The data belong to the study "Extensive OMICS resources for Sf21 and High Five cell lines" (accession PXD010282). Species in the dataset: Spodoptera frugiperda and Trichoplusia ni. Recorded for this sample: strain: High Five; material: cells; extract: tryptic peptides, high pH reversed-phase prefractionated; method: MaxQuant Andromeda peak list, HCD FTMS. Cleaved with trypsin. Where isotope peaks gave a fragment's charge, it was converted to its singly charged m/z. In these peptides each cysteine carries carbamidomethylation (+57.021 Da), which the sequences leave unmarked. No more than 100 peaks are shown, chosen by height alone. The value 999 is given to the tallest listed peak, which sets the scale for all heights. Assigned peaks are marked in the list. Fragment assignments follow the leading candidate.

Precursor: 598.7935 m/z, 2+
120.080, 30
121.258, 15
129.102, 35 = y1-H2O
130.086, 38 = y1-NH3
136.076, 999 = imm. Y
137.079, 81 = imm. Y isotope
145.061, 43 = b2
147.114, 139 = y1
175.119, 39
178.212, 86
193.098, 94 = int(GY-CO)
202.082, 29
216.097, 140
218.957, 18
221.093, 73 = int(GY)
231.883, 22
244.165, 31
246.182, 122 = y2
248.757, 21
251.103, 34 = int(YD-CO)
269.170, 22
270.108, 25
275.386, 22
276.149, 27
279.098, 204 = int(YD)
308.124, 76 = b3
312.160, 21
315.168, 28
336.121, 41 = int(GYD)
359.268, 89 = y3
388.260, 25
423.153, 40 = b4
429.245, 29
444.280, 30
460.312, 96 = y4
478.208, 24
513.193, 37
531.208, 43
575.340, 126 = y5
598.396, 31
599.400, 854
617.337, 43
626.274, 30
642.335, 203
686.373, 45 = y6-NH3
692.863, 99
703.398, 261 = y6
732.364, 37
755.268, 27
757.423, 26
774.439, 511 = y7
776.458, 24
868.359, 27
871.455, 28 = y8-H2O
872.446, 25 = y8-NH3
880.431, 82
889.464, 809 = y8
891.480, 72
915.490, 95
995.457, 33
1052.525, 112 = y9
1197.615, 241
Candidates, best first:
* SGYDAQDTIVK 99%
Precursor error: +0.3 ppm | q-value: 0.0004 | Precursor neutral mass: 1195.572 Da | Termini: one end was not made by the enzyme